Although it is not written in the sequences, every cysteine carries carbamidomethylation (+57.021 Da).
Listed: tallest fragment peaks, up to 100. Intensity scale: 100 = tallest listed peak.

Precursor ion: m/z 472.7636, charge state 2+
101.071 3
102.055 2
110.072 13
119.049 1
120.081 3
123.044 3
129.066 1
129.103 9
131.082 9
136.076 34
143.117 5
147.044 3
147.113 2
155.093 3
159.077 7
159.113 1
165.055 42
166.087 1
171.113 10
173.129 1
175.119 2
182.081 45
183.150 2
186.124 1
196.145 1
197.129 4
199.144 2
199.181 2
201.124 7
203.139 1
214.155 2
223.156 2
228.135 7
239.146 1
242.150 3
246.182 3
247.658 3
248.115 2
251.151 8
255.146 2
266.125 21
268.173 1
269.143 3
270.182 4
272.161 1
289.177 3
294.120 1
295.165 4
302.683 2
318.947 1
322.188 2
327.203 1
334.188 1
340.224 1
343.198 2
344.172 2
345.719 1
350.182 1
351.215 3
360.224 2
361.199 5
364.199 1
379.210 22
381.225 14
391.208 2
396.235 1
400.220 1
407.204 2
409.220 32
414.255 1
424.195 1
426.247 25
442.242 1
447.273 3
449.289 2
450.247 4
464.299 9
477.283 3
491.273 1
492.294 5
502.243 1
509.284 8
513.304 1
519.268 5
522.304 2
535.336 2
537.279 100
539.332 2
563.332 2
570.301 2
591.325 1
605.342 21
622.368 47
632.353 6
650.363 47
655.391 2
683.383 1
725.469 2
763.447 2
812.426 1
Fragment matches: 182.081 y1 | 295.165 y2 | 159.077 b2 | 272.161 b3 | 409.220 b4 | 537.279 b5 | 269.143 b5 2+ | 650.363 b6 | 763.447 b7 | 391.208 b4-H2O | 519.268 b5-H2O | 632.353 b6-H2O | 131.082 a2 | 381.225 a4 | 509.284 a5 | 622.368 a6 | 214.155 internal QI-CO | 223.156 internal LH-CO | 242.150 internal QI | 251.151 internal LH | 266.125 internal HQ | 322.188 internal ALH | 379.210 internal LHQ | 450.247 internal ALHQ | 492.294 internal LHQI | 101.071 imm(Q) | 110.072 imm(H) | 136.076 imm(Y)
Leading candidate: SALHQIIY
Confidence: 99%
Competing matches: none in contention
Modifications: none
Formula: C44H69N11O12
Calculated monoisotopic mass: 943.5127 Da
Precursor error: -0.1 ppm
Matched intensity: 64%
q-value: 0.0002
Source protein: Vitellogenin-6 (vit-6, P18948)
Position in protein: 607-614
Protein's organism: Caenorhabditis elegans
Observed mass: 943.513 Da
Residues whose order the peaks leave open: S1-A2

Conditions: The sample material stems from Caenorhabditis elegans. For digestion, chymotrypsin was used.